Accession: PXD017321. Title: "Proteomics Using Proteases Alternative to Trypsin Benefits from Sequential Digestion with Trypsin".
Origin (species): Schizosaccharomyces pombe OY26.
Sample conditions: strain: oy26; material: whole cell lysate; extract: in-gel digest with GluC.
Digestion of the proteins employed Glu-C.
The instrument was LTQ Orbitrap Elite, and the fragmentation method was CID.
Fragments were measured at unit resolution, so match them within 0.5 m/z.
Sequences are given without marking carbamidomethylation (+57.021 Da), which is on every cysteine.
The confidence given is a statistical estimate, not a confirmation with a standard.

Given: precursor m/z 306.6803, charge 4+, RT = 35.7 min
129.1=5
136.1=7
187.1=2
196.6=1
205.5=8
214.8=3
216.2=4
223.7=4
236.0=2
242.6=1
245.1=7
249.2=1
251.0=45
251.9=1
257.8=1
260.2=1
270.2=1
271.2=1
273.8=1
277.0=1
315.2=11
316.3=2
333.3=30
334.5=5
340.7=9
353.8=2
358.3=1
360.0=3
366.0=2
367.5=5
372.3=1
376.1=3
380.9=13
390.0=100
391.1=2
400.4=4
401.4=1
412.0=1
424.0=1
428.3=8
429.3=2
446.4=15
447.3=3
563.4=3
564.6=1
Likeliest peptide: SKGKITYLKGE
ID confidence: high
Modifications: none; Monoisotopic mass: 1222.6921 Da; Error: -0.0 ppm; Share of listed intensity explained: 63%; Cleavages seen: 4 of 10; Protein: Glutamyl endopeptidase (sspA, P0C1U8); Protein's organism: Staphylococcus aureus; Measured neutral mass: 1222.692 Da; Order not fixed by the main ion series: S1-K2, G3-Y7, G10-E11
Ion assignments: 333.3 y3 +KGE; 446.4 y4 +L; 223.7 y4++; 216.2 b2 +SK; 390.0 b7++; 340.7 b9+++ +LK; 315.2 y3-H2O; 428.3 y4-H2O; 380.9 b7-H2O++; 136.1 Y immonium; 429.3 y4-H2O isotope; 447.3 y4 isotope